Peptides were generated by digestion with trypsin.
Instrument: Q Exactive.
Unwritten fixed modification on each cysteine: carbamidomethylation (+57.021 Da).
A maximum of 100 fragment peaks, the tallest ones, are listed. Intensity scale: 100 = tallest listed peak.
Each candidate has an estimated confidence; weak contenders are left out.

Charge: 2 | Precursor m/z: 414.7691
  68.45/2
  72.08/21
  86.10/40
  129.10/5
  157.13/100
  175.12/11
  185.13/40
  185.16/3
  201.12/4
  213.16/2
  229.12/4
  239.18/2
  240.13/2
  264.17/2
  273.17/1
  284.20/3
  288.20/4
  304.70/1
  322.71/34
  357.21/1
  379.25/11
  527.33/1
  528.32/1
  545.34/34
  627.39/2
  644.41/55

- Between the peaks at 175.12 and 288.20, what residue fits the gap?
  For a gap of 113.08, the match is leucine or isoleucine (L/I), with residue mass 113.08.

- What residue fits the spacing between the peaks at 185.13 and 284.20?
  The difference is 99.07, which corresponds to valine (V), residue mass 99.07.

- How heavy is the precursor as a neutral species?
  827.524 Da, where the mass equals 2 times (m/z − 1.00728).

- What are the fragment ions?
  y1	175.12
y2	288.20
y4	545.34
y4^2	273.17
y5	644.41
y5^2	322.71
y6^2	379.25
b2	185.13
b3	284.20
y4-H2O	527.33
y4-NH3	528.32
y4-H2O^2	264.17
y5-NH3	627.39
a2	157.13
int IV-CO	185.16
int VE-CO	201.12
int IV	213.16
int VE	229.12
int VEK	357.21
Imm-V	72.08
Imm-L/I	86.10

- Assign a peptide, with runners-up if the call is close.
  AIVEKLR - 0.95

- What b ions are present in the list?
  b2 and b3.

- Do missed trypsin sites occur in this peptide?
  1, on the C-terminal side of K5.

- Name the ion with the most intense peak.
  The identity of the m/z 157.13 peak is a2: the first 2 residues (AI), charge 1+, minus CO.

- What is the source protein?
  X-ray repair cross-complementing protein 6 (XRCC6, P12956, Homo sapiens), residues 464 to 470 (not unique: other genes encoding it, 1).